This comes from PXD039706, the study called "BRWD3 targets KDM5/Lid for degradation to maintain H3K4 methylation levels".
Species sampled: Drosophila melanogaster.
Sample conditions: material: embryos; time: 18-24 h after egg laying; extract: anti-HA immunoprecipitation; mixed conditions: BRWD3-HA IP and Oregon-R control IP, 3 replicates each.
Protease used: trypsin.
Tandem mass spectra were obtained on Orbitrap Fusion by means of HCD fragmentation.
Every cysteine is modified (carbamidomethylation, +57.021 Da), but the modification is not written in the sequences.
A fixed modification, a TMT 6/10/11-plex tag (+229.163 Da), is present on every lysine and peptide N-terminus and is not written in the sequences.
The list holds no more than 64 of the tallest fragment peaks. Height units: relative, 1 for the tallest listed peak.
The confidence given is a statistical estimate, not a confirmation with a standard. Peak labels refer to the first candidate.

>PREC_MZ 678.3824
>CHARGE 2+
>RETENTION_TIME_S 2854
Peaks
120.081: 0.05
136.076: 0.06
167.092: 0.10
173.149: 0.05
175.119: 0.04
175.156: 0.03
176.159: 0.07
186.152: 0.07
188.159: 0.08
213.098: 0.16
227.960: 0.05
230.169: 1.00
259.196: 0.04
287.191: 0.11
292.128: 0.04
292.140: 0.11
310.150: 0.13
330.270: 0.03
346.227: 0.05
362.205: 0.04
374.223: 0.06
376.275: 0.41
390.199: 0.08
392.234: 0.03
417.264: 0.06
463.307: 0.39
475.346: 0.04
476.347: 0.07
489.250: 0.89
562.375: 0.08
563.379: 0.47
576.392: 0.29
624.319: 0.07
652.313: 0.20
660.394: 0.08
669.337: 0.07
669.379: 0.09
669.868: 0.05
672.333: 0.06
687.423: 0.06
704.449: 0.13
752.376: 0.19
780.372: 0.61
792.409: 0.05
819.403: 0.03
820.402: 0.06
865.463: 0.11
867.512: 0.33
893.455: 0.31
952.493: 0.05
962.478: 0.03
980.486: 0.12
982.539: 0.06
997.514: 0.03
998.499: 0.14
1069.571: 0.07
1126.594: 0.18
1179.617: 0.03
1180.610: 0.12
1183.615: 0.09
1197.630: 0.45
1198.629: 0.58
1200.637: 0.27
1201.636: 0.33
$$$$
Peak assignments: 376.28 y1; 463.31 y2; 576.39 y3; 704.45 y4; 867.51 y5; 982.54 y6; 1069.57 y7; 287.19 b1; 374.22 b2; 489.25 b3; 652.31 b4; 780.37 b5; 893.46 b6; 980.49 b7; 687.42 y4-NH3; 962.48 b7-H2O; 259.20 a1; 346.23 a2; 624.32 a4; 752.38 a5; 865.46 a6; 952.49 a7; 669.38 prec-H2O++; 669.87 prec-NH3++; 292.13 internal-YQ; 136.08 imm Y; 230.17 intact tag
Peptide call: GSDYQLSK
Certainty: 99%
Modified residues: only the fixed ones; Molecular formula: C54[13C]8H100N12[15N]2O19; Calculated monoisotopic mass: 1354.7498 Da; Precursor error: +0.3 ppm; Share of listed intensity explained: 57%; Cleavages seen: 7 of 7; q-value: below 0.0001; Protein's organism: Drosophila melanogaster; Precursor neutral mass: 1354.750 Da; Order not fixed by the main ion series: none